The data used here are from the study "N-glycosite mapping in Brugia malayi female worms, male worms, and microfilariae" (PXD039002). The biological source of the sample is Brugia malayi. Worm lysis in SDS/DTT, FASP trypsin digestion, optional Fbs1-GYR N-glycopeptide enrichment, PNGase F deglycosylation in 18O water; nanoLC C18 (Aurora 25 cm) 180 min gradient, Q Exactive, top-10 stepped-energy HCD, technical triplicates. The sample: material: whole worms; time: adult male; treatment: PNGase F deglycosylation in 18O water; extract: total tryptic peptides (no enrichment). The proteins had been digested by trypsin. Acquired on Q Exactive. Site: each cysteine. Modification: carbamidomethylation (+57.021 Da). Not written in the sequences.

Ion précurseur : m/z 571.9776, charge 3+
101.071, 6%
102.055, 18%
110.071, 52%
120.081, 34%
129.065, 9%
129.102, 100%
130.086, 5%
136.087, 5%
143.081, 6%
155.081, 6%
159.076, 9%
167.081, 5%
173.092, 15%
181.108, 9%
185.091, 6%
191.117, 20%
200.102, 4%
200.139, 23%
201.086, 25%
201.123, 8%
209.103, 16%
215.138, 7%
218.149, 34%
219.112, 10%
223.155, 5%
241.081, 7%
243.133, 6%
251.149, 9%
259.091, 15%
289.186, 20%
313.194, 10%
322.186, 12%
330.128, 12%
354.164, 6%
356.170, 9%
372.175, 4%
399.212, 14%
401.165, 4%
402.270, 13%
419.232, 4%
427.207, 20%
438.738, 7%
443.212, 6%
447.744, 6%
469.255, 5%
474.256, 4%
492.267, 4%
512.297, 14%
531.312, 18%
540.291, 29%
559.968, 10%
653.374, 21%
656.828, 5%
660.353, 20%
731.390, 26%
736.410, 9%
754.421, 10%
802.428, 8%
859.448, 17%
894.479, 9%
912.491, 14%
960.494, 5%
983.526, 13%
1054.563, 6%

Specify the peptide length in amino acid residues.
The peptide has 17 residues.

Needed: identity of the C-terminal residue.
A, alanine.

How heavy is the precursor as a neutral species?
1712.911 Da, which is the difference m/z − 1.00728 multiplied by 3.

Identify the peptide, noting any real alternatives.
AFAHLITTGAAEELAKA
Confidence: firm

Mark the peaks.
int(GA-CO) at 101.071, imm(E) at 102.055, imm(H) at 110.071, imm(F) at 120.081, int(GA) at 129.065, int(AA) at 143.081, int(TG) at 159.076, int(AE-CO) at 173.092, int(AH-CO) at 181.108, a2 at 191.117, int(GAA) at 200.102, y2-H2O at 200.139, int(AE) at 201.086, y2-NH3 at 201.123, int(AH) at 209.103, int(IT) at 215.138, y2 at 218.149, b2 at 219.112, int(HL-CO) at 223.155, int(EE-H2O) at 241.081, int(EL) at 243.133, int(HL) at 251.149, int(EE) at 259.091, y3 at 289.186, int(AHL) at 322.186, int(AEE) at 330.128, int(EEL-H2O) at 354.164, int(FAH) at 356.170, int(EEL) at 372.175, a4 at 399.212, int(AAEE) at 401.165, y4 at 402.270, b8-H2O 2+ at 419.232, b4 at 427.207, int(AEEL) at 443.212, b9-H2O 2+ at 447.744, int(FAHL) at 469.255, b10 2+ at 492.267, a5 at 512.297, y5 at 531.312, b5 at 540.291, b6 at 653.374, b13 2+ at 656.828, y6 at 660.353, y7 at 731.390, b7-H2O at 736.410, b7 at 754.421, y8 at 802.428, y9 at 859.448, b9-H2O at 894.479, b9 at 912.491, y10 at 960.494, b10 at 983.526, b11 at 1054.563

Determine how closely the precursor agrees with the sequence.
Theory gives m/z 571.9772; the error is then +0.7 ppm.

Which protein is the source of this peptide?
Bm2632, isoform a (Bm1_40180, A0A0J9Y321), residues 154 to 170; it is shared, with other genes numbering 1.

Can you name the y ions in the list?
y2, y3, y4, y5, y6, y7, y8, y9 and y10.

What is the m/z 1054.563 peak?
m/z 1054.563 is b11: the first 11 residues (AFAHLITTGAA), charge 1+.